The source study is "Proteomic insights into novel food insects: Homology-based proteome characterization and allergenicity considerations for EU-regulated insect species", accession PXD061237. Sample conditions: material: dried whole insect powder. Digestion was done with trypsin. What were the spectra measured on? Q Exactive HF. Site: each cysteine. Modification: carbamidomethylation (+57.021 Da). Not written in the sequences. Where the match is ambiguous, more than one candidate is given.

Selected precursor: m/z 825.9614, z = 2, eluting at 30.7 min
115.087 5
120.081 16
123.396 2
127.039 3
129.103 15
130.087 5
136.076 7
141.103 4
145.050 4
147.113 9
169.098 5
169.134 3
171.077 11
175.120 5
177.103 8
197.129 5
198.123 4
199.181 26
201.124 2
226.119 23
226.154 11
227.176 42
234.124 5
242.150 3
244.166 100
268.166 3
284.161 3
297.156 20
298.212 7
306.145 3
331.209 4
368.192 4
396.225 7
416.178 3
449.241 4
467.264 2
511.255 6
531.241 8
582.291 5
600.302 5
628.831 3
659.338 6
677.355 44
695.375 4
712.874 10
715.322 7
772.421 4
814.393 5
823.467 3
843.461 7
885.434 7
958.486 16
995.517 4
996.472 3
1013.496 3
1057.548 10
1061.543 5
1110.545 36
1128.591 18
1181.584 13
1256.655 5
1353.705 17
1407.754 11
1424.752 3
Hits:
- ILAPQAVDALKGDDPK [99%]
Chemical formula: C73H123N19O24; Monoisotopic mass: 1649.8988 Da; Precursor error: +5.7 ppm; Bond coverage: 12 of 15; Protein match: Myosin heavy chain isoform L (Mhc, A0A1B1NJ80); Residues: 731-746
Ion assignments: y1-H2O (129.103) | y1-NH3 (130.087) | AP-CO internal (141.103) | y1 (147.113) | AP internal (169.098) | PQ-CO internal (198.123) | a2 (199.181) | PQ internal (226.119) | y2-H2O (226.154) | b2 (227.176) | y2 (244.166) | APQ internal (297.156) | b3 (298.212) | APQA internal (368.192) | PQAV internal (396.225) | KGDD internal (416.178) | PQAVD internal (511.255) | y5 (531.241) | PQAVDA internal (582.291) | y12^2 (628.831) | y6 (659.338) | y13^2 (677.355) | b14-H2O^2 (695.375) | y14^2 (712.874) | y7 (772.421) | y8 (843.461) | y9 (958.486) | y10 (1057.548) | y11 (1128.591) | y12 (1256.655) | y13 (1353.705) | b14 (1407.754) | y14 (1424.752)